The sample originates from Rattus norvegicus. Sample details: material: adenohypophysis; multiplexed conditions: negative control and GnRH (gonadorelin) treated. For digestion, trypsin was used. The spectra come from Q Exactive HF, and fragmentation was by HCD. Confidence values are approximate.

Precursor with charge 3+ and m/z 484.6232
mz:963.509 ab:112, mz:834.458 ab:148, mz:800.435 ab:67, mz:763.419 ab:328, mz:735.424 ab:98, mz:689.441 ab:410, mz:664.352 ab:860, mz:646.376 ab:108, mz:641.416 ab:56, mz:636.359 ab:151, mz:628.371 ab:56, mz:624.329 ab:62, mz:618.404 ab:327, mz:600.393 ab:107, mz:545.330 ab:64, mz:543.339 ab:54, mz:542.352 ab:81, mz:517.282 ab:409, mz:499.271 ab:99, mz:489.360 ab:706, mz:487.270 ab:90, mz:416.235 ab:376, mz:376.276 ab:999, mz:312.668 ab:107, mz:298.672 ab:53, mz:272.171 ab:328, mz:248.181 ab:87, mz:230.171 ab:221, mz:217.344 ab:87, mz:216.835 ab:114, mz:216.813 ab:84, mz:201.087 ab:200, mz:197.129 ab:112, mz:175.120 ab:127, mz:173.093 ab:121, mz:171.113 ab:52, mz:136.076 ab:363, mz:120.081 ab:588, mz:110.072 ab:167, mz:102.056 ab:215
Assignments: 376.276 = y1+, 489.360 = y2+, 618.404 = y3+, 689.441 = y4+, 416.235 = b2+, 517.282 = b3+, 664.352 = b4+, 763.419 = b5+, 834.458 = b6+, 963.509 = b7+, 600.393 = y3-H2O+, 499.271 = b3-H2O+, 636.359 = a4+, 735.424 = a5+, 171.113 = internal VA, 173.093 = internal AE-CO, 201.087 = internal AE, 102.056 = imm(E), 120.081 = imm(F), 230.171 = whole tag
Candidates: {"(+229.16)-AN(+0.98)TFVAELK(+229.16)": "98%"}
Modifications: a TMT 6/10/11-plex tag on the N-terminus, deamidation on N2 and a TMT 6/10/11-plex tag on K9
Explained intensity: 74%
Bonds covered: 7 of 8
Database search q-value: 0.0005
Order taken from the database: A1-N2